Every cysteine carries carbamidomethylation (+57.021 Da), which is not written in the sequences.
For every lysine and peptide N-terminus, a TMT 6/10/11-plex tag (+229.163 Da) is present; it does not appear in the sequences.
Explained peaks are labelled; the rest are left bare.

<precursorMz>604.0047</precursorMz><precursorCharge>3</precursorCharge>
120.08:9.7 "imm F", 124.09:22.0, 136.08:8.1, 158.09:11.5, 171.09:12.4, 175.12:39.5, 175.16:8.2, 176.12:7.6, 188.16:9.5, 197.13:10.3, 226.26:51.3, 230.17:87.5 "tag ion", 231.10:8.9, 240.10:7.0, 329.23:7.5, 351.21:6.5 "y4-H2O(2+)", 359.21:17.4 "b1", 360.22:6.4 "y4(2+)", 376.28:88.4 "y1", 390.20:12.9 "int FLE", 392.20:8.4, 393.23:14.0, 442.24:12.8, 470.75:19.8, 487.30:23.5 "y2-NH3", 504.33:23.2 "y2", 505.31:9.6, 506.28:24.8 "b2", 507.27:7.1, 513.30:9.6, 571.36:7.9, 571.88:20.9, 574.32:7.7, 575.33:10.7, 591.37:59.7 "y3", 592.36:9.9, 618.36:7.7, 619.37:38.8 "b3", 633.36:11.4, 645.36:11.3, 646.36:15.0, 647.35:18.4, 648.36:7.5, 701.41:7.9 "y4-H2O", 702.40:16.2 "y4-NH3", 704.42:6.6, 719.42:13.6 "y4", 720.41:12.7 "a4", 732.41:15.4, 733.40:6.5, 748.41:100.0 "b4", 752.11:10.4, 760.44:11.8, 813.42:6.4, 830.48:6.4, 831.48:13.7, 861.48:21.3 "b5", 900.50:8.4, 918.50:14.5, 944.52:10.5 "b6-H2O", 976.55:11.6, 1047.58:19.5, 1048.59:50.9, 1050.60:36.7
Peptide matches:
1. EFLELTEQSQK [near certain, 99%]
Monoisotopic mass: 1808.9926 Da | Intensity explained: 48% | Bond coverage: 9 of 10 | Protein match: A-kinase anchor protein 9 (AKAP9, Q99996) | Residues: 227-237 | Protein's organism: Homo sapiens | Observed mass: 1808.992 Da

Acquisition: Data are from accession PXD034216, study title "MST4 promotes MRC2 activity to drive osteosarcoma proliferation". Source organism: Homo sapiens. Conditions of this sample: strain: SaOS-2; material: osteosarcoma cells; tmt mix: MST4 overexpression and empty vector control, three replicates each. Protein digestion was performed with trypsin. Spectra were acquired by HCD fragmentation; the instrument was Orbitrap Fusion.